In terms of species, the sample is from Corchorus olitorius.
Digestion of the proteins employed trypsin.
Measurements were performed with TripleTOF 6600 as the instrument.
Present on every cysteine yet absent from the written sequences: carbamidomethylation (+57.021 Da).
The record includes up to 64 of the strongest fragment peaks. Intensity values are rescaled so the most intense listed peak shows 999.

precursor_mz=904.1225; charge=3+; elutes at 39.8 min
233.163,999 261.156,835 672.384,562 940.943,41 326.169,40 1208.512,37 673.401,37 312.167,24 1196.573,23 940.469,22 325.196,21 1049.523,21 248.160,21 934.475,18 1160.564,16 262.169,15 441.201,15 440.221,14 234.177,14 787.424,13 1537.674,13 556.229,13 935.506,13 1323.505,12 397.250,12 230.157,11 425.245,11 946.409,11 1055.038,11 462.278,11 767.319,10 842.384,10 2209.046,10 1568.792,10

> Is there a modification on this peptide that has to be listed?
No, none.

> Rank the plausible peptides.
LFIQTLDPVDEDKFDFDPLDVTK (confidence 0.99)

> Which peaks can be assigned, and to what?
y(2) +TK 248.160, y(6) 672.384, y(7) +D 787.424, y(8) +F 934.475, y(9) +D 1049.523, y(10) +F 1196.573, y(13) +EDK 1568.792, y(14)²⁺ +D 842.384, y(16)²⁺ +PV 940.469, y(19) +TLD 2209.046, b(2) +LF 261.156, y(2)-H2O 230.157, y(20)-NH3²⁺ 1160.564, a(2) 233.163, internal LDP 326.169, internal PVDE 441.201, internal PVDED 556.229